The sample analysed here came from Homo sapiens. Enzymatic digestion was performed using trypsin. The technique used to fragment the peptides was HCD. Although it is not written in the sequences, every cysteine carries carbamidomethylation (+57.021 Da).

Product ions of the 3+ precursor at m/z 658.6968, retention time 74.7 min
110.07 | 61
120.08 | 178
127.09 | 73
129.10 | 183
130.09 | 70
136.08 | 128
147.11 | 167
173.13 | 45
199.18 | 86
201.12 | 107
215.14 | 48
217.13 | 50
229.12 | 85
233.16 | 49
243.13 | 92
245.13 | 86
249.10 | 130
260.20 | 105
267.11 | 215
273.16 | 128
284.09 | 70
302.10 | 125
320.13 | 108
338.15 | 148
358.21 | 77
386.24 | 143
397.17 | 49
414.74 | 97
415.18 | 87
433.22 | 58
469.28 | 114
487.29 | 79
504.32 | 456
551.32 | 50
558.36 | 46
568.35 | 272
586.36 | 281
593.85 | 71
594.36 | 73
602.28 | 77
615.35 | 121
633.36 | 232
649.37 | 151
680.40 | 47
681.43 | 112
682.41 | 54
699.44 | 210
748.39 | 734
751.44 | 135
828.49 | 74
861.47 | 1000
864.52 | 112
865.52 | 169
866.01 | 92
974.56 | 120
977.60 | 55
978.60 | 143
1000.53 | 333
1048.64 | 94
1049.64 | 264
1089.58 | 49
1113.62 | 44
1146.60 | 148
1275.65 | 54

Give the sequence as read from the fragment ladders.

Taking the precursor at m/z 658.6968 with its charge of 3+, we get a neutral mass of 1973.069 Da.

y series from the C-terminal end, starting value H2O + H+ (19.018):
y1 147.11: +128.09 = K
y2 260.20: +113.09 = L/I
y4 504.32: +244.12 = maybe F + P, or L/I + M; order not shown
y5 633.36: +129.04 = E
y6 748.39: +115.03 = D
y7 861.47: +113.08 = L/I
y8 974.56: +113.09 = L/I
y9 1089.58: +115.02 = D
y10 1146.60: +57.02 = G
y11 1275.65: +129.05 = E
Last y -> MH+ (whole peptide): 698.43 = an unread stretch

b ions: N-terminus first, starting mass one proton (1.007):
b? 273.16: +272.15 = an unread stretch
b? 386.24: +113.08 = L/I
b? 487.29: +101.05 = T
b? 586.36: +99.07 = V
b? 699.44: +113.08 = L/I
b? 828.49: +129.05 = E
b? 1000.53: +172.04 = maybe D + G; order not shown
b? 1113.62: +113.09 = L/I

What the steps support is [gap 272.15]LTVLEGDLLDE[gap 244.12]LK; they leave the rest open. L stands for leucine or isoleucine, which have the same mass.

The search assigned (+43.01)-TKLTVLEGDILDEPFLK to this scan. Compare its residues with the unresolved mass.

- (+43.01)-TK: calculated 272.148, observed 272.15
- PF: calculated 244.121, observed 244.12
Peptide mass: 1973.072 Da (calculated).

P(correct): 0.99
Assigned peaks: 861.47: y7+ | 748.39: y6+ | 504.32: y4+ | 1000.53: b9+ | 586.36: b5+ | 568.35: b5-H2O+ | 633.36: y5+ | 699.44: b6+ | 129.10: y1-H2O+ | 120.08: F immonium | 147.11: y1+ | 1146.60: y10+ | 386.24: b3+ | 273.16: b2+ | 302.10: int. EGD | 615.35: y5-H2O+ | 974.56: y8+ | 469.28: b4-H2O+ | 681.43: b6-H2O+ | 201.12: int. TV | 260.20: y2+ | 414.74: b7++ | 243.13: int. LE | 415.18: int. LEGD | 245.13: int. PF | 229.12: int. DI | 487.29: b4+ | 358.21: int. PFL | 828.49: b7+ | 284.09: int. EGD-H2O | 130.09: y1-NH3+ | 1275.65: y11+ | 682.41: b6-NH3+ | 217.13: int. PF-CO | 1089.58: y9+ | 215.14: int. LT | 558.36: a5+ | 173.13: int. TV-CO | 1113.62: b10+